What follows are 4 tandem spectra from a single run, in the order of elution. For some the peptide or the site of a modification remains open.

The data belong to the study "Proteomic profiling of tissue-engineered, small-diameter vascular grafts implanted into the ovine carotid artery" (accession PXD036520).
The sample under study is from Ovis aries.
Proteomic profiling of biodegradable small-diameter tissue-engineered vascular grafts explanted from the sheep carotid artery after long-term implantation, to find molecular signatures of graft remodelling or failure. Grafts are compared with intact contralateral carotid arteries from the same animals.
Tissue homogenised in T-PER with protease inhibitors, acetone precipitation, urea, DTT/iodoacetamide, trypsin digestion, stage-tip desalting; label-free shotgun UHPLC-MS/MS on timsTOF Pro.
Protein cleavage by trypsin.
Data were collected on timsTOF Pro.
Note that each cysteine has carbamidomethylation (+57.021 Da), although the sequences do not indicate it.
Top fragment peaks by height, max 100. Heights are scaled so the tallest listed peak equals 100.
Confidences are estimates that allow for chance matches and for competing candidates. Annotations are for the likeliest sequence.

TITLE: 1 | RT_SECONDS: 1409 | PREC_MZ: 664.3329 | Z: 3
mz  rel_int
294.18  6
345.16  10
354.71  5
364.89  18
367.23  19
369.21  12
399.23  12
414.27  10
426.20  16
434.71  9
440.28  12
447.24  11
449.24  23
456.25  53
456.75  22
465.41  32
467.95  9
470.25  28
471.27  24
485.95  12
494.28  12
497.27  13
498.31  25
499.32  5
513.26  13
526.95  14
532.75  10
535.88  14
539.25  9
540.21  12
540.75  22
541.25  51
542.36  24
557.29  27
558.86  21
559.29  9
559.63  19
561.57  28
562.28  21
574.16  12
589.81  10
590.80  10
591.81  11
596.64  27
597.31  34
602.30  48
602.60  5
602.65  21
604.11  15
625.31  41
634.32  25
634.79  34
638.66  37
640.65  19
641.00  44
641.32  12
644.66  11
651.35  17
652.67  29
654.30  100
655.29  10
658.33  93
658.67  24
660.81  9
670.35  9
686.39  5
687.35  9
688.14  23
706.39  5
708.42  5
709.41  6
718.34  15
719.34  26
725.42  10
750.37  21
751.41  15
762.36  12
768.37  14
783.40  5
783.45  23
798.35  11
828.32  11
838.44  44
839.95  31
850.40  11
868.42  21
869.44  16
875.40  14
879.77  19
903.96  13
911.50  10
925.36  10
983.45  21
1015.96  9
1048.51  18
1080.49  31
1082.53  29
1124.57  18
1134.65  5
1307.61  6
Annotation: nothing assigned
Putative peptide: unassigned
Neutral mass: 1989.977 Da

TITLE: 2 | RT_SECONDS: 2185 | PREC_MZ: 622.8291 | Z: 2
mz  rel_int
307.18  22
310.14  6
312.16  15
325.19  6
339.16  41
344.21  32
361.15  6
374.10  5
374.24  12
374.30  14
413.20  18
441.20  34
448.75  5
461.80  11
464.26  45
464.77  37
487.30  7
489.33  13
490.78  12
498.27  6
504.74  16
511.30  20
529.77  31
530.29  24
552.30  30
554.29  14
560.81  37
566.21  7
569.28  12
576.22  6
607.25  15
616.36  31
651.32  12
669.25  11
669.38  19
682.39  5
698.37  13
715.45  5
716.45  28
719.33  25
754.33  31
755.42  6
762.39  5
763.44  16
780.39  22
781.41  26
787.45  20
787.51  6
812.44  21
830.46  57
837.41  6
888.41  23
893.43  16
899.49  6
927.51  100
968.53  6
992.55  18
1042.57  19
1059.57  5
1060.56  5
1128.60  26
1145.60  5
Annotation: 312.16 [internal PDV], 374.24 [y(3)], 441.20 [internal PDVE], 464.26 [y(8)^2], 529.77 [y(9)^2], 616.36 [y(5)], 812.44 [y(7)-H2O], 830.46 [y(7)], 927.51 [y(8)], 1145.60 [y(10)]
Putative peptide: VSMPDVELNLK (confidence 0.80)
Neutral mass: 1243.644 Da

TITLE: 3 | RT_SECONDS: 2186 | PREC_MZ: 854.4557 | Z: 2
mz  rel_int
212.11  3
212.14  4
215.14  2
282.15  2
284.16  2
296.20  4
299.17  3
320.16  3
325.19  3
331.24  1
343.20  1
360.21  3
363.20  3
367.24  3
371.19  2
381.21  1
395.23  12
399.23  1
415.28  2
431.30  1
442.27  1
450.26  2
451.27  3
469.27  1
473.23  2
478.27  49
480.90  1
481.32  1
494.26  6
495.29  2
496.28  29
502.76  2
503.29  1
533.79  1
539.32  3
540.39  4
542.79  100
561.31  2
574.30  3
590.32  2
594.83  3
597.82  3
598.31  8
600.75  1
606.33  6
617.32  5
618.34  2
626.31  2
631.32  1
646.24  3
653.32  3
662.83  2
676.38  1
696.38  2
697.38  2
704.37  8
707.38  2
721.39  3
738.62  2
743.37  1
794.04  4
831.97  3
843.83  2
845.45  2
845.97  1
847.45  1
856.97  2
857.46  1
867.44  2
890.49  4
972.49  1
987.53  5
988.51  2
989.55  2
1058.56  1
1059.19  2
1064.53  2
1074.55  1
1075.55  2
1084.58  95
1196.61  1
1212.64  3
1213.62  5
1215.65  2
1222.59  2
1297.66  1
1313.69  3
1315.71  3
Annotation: nothing assigned
Putative peptide: none found
Neutral mass: 1706.897 Da

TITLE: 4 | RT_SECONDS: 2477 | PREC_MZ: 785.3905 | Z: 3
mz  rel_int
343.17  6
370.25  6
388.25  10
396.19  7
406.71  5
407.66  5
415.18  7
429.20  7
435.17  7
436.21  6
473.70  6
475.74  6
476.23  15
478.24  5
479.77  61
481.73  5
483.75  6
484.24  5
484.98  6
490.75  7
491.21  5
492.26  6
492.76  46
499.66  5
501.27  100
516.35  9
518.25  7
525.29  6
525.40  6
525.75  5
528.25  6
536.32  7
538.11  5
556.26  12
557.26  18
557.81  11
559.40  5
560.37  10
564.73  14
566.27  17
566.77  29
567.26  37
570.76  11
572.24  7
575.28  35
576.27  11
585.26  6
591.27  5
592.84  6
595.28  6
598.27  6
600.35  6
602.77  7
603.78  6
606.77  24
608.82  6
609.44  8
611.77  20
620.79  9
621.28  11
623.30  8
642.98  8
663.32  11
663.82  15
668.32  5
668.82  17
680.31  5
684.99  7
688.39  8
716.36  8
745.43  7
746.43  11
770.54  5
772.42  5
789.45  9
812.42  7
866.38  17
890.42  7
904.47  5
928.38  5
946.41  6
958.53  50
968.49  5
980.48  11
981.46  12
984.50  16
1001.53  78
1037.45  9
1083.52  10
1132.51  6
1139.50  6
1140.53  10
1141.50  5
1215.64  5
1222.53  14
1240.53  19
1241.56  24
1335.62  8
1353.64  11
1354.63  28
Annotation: nothing assigned
Putative peptide: none found
Neutral mass: 2353.150 Da